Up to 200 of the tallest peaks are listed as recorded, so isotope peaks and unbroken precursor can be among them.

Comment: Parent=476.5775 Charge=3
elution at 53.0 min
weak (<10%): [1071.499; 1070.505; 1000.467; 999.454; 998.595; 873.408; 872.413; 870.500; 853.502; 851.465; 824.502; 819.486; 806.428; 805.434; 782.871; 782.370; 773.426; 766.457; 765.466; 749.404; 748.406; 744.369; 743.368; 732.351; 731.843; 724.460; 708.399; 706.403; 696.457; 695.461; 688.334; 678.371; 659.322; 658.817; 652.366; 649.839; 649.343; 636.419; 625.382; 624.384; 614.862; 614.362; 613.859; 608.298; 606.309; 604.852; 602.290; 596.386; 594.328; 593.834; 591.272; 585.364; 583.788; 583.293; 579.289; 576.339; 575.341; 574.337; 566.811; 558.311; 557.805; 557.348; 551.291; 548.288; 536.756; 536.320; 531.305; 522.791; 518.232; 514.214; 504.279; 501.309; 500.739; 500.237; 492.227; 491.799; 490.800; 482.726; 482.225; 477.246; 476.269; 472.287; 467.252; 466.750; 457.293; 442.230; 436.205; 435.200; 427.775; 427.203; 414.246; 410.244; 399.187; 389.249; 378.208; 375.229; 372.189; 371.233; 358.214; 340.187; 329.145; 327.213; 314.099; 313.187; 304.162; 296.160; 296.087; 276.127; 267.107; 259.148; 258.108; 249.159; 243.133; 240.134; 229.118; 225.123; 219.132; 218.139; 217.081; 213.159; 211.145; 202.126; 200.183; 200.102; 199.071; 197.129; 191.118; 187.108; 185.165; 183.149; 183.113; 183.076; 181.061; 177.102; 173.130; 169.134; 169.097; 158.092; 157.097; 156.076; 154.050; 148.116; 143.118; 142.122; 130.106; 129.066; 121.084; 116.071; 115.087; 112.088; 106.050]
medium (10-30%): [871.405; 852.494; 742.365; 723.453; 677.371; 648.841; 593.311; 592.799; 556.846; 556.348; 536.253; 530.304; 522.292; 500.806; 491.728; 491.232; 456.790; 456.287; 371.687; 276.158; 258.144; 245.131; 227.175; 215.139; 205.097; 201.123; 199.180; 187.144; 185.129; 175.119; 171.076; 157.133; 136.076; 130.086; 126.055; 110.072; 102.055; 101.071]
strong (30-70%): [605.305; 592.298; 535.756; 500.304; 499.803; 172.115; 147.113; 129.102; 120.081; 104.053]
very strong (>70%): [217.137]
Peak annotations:
175.119: y1 +R
304.162: y2 +E
435.200: y3 +M
548.288: y4 +L
605.305: y5 +G
742.365: y6 +H
371.687: y6++
871.405: y7 +E
500.237: y8++ +Q
1070.505: y9 +A
535.756: y9++
592.298: y10++ +L
648.841: y11++ +L
245.131: b2 +ML
358.214: b3 +L
158.092: y1-NH3
427.203: y7-H2O++
491.232: y8-H2O++
491.728: y8-NH3++
583.293: y10-H2O++
583.788: y10-NH3++
217.137: a2
313.187: LAQ internal
329.145: AQE internal
442.230: LAQE internal
101.071: imm(Q)
102.055: imm(E)
104.053: imm(M)
110.072: imm(H)
112.088: imm(R-NH3)
218.139: a2 M+1
372.189: y6++ M+1
492.227: y8-NH3++ M+1
500.739: y8++ M+1
536.253: y9++ M+1
536.756: y9++ M+2
592.799: y10++ M+1
606.309: y5 M+1
649.343: y11++ M+1
649.839: y11++ M+2
743.368: y6 M+1
744.369: y6 M+2
872.413: y7 M+1
873.408: y7 M+2
1071.499: y9 M+1
Proposed peptide: MLLAQEHGLMER
Assignment confidence: 0.99
Other candidates: none found
Mods: none | Explained intensity: 35% | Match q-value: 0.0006 | Protein: 40S ribosomal protein S21 (GL50803_007082, A8B484) | Position in protein: 77-88 | Taxon: Giardia intestinalis | Observed mass: 1426.711 Da | Specificity: one end was not made by the enzyme | Residues whose order the peaks leave open: none

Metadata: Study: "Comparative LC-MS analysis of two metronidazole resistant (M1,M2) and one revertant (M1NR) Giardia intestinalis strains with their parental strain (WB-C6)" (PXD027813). Source species: Giardia lamblia ATCC 50803. The proteins were cleaved with trypsin. MS/MS on Q Exactive Plus, fragmentation by HCD.